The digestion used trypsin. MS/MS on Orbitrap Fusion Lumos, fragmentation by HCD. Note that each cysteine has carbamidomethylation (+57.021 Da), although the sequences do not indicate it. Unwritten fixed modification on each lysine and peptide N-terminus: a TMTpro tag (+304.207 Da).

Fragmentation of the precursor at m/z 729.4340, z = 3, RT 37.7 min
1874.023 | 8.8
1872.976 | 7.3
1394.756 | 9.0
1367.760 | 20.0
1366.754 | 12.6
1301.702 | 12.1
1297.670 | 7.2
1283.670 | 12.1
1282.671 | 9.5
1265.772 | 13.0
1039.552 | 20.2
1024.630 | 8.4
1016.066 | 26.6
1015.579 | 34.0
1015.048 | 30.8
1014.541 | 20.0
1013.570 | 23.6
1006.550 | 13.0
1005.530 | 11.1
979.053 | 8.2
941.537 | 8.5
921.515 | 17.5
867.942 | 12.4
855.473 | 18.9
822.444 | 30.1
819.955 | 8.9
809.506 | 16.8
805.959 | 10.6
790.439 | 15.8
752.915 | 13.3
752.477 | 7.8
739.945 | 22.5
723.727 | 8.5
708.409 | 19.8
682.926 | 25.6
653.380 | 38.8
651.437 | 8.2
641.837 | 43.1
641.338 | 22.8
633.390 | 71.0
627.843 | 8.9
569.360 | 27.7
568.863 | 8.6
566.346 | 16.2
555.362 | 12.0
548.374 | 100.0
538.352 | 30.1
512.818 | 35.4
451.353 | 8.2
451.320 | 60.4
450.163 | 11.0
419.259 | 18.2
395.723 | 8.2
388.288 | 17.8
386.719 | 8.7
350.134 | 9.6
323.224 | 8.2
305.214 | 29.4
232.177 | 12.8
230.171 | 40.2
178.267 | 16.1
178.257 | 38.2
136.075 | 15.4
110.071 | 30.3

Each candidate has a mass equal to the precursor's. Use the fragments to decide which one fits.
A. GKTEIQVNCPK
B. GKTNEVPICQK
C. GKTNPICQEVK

Choice A (GKTEIQVNCPK). b and y ion matches: 13 for A, 1 for B and 1 for C.

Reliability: near certain, 99%
Peak annotations:
y1 +K: 451.320
y2 +P: 548.374
y3 +C: 708.409
y4 +N: 822.444
y5 +V: 921.515
b4: 1024.630
b4²⁺: 512.818
b5²⁺ +I: 569.360
b6 +Q: 1265.772
b6²⁺: 633.390
b7²⁺ +V: 682.926
b8²⁺ +N: 739.945
b9²⁺ +C: 819.955
whole tag: 305.214